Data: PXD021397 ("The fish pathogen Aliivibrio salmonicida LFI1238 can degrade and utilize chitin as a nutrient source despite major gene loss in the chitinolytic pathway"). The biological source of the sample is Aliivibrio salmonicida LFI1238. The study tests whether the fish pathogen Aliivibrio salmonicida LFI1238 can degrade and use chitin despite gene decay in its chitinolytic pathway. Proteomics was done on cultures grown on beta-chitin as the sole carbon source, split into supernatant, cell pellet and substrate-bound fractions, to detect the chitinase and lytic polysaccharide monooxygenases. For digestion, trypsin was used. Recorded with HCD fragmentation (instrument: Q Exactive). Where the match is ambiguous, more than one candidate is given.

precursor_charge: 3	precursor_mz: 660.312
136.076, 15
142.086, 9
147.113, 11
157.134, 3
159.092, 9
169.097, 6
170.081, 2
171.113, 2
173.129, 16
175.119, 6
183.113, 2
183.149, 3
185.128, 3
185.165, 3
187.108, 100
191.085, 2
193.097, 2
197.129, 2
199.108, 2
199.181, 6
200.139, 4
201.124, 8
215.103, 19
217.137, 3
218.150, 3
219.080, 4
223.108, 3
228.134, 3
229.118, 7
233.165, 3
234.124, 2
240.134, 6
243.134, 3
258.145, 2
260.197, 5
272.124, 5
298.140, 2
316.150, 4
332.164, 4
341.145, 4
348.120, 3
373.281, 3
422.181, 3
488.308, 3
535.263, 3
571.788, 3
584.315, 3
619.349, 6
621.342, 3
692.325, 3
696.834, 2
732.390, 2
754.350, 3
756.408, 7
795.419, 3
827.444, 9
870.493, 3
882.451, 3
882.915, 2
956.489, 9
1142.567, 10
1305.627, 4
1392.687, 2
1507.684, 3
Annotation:
147.113	y1 +K
260.197	y2 +L
373.281	y3 +L
488.308	y4 +D
619.349	y5 +M
756.408	y6 +H
827.444	y7 +A
956.489	y8 +E
1142.567	y9 +W
571.788	y9++
1305.627	y10 +Y
696.834	y11++ +S
1507.684	y12 +D
754.350	y12++
882.915	y15++ +GSI
215.103	b2 +DV
272.124	b3 +G
341.145	b4-H2O
187.108	a2
173.129	SI-CO internal
183.113	SI-H2O internal
201.124	SI internal
229.118	ID internal
240.134	GSI-H2O internal
258.145	GSI internal
298.140	SID-H2O internal
316.150	SID internal
136.076	Imm-Y
159.092	Imm-W
Best candidate: DVGSIDSYWEAHMDLLK 0.99
PTMs: none
Calculated monoisotopic mass: 1977.9142 Da
Share of listed intensity explained: 71%
Source protein: Glucose-1-phosphate adenylyltransferase (glgC, B6EQL6)
Location: 270-286
Species: Aliivibrio salmonicida
Residues whose order the peaks leave open: D1-V2, S4-I5